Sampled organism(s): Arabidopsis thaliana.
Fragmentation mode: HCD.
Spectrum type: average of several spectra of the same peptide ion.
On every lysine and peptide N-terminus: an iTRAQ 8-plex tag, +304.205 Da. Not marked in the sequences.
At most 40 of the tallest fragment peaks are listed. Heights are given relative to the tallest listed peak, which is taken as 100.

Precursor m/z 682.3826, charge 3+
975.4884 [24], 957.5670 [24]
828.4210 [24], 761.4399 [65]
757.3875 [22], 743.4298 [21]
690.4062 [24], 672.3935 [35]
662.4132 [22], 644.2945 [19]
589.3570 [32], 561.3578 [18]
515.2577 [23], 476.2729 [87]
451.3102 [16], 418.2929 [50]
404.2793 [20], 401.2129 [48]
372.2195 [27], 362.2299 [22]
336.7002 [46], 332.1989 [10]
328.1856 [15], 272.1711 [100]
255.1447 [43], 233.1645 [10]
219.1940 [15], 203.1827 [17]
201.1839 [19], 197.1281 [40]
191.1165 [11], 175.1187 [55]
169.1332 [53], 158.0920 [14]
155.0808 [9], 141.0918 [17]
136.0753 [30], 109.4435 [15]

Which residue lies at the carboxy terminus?
That is arginine (R).

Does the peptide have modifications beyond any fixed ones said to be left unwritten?
Negative.

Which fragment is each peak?
175.12: y1; 272.17: y2; 401.21: y3; 515.26: y4; 644.29: y5; 757.39: y6; 828.42: y7; 975.49: y8; 362.23: b1; 476.27: b2; 589.36: b3; 690.41: b4; 761.44: b5; 957.57: b7; 158.09: y1-NH3; 255.14: y2-NH3; 672.39: b4-H2O; 743.43: b5-H2O; 561.36: a3; 662.41: a4; 169.13: PV-CO internal; 197.13: PV internal; 332.20: IFA internal

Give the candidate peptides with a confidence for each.
GNITAPVIFALENEPR (secure)

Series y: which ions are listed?
y1, y2, y3, y4, y5, y6, y7 and y8.